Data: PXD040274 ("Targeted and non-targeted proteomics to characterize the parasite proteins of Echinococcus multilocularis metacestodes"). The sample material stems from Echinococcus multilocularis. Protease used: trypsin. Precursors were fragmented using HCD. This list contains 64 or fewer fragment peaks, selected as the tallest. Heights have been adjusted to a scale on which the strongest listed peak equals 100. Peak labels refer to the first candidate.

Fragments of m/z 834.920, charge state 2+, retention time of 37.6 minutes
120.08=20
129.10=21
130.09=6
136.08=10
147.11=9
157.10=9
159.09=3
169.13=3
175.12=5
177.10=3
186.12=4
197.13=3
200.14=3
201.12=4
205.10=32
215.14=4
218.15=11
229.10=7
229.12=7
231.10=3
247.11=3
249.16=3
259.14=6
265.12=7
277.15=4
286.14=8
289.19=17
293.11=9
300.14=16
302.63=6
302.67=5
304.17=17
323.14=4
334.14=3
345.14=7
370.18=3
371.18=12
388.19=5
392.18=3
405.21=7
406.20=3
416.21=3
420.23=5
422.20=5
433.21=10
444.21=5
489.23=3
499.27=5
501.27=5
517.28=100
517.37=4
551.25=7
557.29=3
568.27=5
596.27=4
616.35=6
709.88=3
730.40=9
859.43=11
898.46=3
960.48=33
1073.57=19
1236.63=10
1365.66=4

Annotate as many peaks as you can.
147.11: y1 +K; 218.15: y2 +A; 289.19: y3 +A; 420.23: y4 +M; 517.28: y5 +P; 616.35: y6 +V; 730.40: y7 +N; 859.43: y8 +E; 960.48: y9 +T; 1073.57: y10 +L; 1236.63: y11 +Y; 1365.66: y12 +E; 205.10: b2 +FG; 304.17: b3 +V; 433.21: b4 +E; 596.27: b5 +Y; 129.10: y1-H2O; 130.09: y1-NH3; 200.14: y2-H2O; 201.12: y2-NH3; 177.10: a2; 405.21: a4; 568.27: a5; 157.10: internal GV; 169.13: internal VP-CO; 197.13: internal VP; 215.14: internal LT; 231.10: internal TE; 249.16: internal YL-CO; 265.12: internal EY-CO; 277.15: internal YL; 286.14: internal GVE; 293.11: internal EY; 300.14: internal PMA; 345.14: internal TEN; 371.18: internal PMAA; 388.19: internal EYL-H2O; 392.18: internal VEY; 406.20: internal EYL; 444.21: internal TENV; 120.08: imm(F); 136.08: imm(Y)

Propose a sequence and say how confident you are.
FGVEYLTENVPMAAK, probability 99%